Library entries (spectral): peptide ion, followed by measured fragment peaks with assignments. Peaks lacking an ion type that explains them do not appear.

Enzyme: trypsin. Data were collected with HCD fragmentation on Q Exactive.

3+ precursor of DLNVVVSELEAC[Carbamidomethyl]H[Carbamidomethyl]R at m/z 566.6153
171.149 (19) int(VV-CO)
175.119 (13) y1
186.124 (24) int(NV-CO)
199.144 (16) int(VV)
201.123 (100) a2
214.118 (20) int(NV)
215.139 (9) int(EL-CO)
217.082 (7) int(SE)
229.118 (27) b2
243.133 (9) int(EL)
313.186 (15) int(NVV)
343.161 (31) b3
369.201 (7) y2
529.229 (8) y3
529.738 (22) y8++
579.272 (28) y9++
600.265 (16) y4
622.361 (13) b6-H2O
628.807 (31) y10++
678.336 (8) y11++
729.307 (23) y5
735.360 (16) y12++
842.388 (15) y6
971.435 (10) y7
1058.468 (37) y8
1157.539 (18) y9
1256.608 (8) y10
Estimated confidence: fairly confident, 90%